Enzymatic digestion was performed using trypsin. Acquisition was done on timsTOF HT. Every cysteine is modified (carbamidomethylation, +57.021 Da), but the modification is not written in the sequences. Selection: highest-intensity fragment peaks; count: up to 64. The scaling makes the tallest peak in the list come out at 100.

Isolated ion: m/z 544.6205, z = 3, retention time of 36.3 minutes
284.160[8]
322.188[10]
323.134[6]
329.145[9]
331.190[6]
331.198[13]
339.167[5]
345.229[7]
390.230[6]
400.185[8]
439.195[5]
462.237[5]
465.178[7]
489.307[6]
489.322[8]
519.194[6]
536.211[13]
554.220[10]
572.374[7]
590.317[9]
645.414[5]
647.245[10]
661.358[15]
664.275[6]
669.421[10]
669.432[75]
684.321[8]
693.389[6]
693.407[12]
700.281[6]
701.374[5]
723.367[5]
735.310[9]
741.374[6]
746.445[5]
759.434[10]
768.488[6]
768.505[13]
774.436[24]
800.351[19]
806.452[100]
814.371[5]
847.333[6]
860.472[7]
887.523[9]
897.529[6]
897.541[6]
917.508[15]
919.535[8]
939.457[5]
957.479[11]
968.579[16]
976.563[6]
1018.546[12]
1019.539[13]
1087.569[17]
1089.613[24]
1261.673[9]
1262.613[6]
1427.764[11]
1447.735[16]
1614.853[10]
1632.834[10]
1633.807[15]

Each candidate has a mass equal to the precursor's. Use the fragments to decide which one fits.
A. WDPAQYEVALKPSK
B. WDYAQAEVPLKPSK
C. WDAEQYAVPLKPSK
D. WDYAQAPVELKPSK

The peptide is WDYAQAEVPLKPSK (B). Looking at matched b and y ions, we get 2 for A, 10 for B, 4 for C and 8 for D.

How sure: 0.99
Matched peaks:
329.145,internal QAE
331.198,y3
400.185,internal AQAE
465.178,b3
536.211,b4
572.374,y5
647.245,b5-NH3
664.275,b5
669.432,y6
735.310,b6
768.505,y7
847.333,b7-NH3
897.541,y8
968.579,y9
1427.764,y13-H2O